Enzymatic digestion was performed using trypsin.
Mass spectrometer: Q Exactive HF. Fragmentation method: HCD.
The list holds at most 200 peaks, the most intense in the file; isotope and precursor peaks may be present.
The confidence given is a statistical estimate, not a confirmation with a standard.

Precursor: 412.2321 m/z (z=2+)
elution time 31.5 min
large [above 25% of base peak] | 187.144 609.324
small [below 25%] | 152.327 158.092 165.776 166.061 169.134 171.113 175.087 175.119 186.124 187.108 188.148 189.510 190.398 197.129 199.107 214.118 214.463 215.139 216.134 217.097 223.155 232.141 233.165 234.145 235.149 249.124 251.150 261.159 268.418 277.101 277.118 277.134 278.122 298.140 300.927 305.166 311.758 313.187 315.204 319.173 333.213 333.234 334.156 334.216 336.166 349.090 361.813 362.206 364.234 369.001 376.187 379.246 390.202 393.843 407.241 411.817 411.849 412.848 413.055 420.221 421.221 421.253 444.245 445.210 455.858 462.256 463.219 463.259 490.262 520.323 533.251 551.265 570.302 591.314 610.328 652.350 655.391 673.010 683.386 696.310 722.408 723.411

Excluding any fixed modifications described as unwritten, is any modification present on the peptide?
Negative.

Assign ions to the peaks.
234.15 (y(2) +SK), 333.21 (y(3) +V), 462.26 (y(4) +E), 609.32 (y(5) +F), 305.17 (y(5)^2), 722.41 (y(6) +L), 215.14 (b(2) +TL), 362.21 (b(3) +F), 216.13 (y(2)-18), 315.20 (y(3)-18), 444.25 (y(4)-18), 591.31 (y(5)-18), 197.13 (b(2)-18), 187.14 (a(2)), 187.11 (int(VS)), 233.17 (int(LF-28)), 249.12 (int(FE-28)), 261.16 (int(LF)), 277.12 (int(FE)), 376.19 (int(FEV)), 390.20 (int(LFE)), 463.22 (int(FEVS)), 188.15 (a(2)+i), 235.15 (y(2)+i), 278.12 (int(FE)+i), 334.22 (y(3)+i), 463.26 (y(4)+i), 610.33 (y(5)+i), 723.41 (y(6)+i)

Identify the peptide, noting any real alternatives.
1. TLFEVSK, 98%

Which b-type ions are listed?
b2 and b3.

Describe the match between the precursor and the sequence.
Calculated m/z 412.2316 implies an error of +1.1 ppm.

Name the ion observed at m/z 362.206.
m/z 362.206 corresponds to b(3), i.e. the first 3 residues (TLF), charge 1+.

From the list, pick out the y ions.
y2, y3, y4, y5 and y6.